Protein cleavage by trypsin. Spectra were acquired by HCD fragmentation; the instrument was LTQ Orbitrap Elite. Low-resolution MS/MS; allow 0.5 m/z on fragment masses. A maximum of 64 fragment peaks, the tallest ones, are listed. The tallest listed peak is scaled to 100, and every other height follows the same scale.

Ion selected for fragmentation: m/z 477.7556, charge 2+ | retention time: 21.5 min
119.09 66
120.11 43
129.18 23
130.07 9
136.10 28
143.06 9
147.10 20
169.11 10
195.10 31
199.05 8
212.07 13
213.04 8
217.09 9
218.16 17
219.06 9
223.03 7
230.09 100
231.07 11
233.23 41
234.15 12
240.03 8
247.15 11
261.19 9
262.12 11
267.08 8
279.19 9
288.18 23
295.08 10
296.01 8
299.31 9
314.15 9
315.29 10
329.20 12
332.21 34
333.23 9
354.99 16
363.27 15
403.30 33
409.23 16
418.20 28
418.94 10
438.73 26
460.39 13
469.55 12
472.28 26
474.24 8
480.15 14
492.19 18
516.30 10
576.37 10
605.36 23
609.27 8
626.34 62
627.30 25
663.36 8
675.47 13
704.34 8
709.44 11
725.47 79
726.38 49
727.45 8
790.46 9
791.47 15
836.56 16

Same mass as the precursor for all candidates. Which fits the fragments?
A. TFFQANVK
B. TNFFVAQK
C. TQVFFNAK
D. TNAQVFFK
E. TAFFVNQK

TQVFFNAK, choice C. b and y ions matched: 2 for A, 4 for B, 10 for C, 1 for D and 1 for E.

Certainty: secure, 99%
Peak annotations:
147.10: y1+
218.16: y2+
332.21: y3+
626.34: y5+
725.47: y6+
363.27: y6++
230.09: b2+
329.20: b3+
609.27: y5-NH3+
212.07: b2-H2O+
605.36: b5-H2O+
790.46: b7-H2O+
120.11: immonium F
627.30: y5+ isotope
726.38: y6+ isotope